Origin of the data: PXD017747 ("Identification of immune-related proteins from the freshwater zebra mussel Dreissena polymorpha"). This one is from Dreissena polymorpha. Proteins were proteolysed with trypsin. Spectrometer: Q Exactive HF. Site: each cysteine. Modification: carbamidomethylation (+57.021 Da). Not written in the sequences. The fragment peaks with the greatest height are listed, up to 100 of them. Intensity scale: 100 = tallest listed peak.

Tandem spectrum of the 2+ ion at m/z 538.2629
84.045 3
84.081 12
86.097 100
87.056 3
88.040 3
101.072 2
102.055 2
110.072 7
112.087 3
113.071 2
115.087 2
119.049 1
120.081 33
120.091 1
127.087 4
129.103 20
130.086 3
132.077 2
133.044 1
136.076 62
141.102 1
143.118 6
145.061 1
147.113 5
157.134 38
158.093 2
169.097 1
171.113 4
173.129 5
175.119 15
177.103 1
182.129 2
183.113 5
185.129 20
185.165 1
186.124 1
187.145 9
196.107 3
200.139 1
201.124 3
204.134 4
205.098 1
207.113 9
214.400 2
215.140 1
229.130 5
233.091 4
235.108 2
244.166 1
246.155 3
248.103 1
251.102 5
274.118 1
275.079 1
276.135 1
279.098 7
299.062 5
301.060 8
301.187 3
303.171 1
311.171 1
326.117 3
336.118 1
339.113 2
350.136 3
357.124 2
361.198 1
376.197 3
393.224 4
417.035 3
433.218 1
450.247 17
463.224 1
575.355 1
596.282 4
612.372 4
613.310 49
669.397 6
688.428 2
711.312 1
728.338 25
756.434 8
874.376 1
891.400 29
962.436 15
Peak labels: 86.097 = immonium L/I, 88.040 = immonium D, 112.087 = immonium R-NH3, 120.081 = immonium F, 136.076 = immonium Y, 157.134 = a2+, 158.093 = y1-NH3+, 175.119 = y1+, 177.103 = GF-CO internal, 185.129 = b2+, 205.098 = GF internal, 207.113 = AY-CO internal, 229.130 = y2-NH3+, 235.108 = AY internal, 246.155 = y2+, 251.102 = YD-CO internal, 276.135 = GFA internal, 279.098 = YD internal, 336.118 = DYG internal, 350.136 = AYD internal, 376.197 = y3-NH3+, 393.224 = y3+, 433.218 = y4-NH3+, 450.247 = y4+, 463.224 = b4+, 596.282 = y5-NH3+, 613.310 = y5+, 711.312 = y6-NH3+, 728.338 = y6+, 874.376 = y7-NH3+, 891.400 = y7+, 962.436 = y8+
Suggested sequence: LAYDYGFAR (99%)
Modified residues: none
Calculated monoisotopic mass: 1074.5134 Da
Explained intensity: 72%
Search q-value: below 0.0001
Organism: Dreissena polymorpha
Neutral mass: 1074.511 Da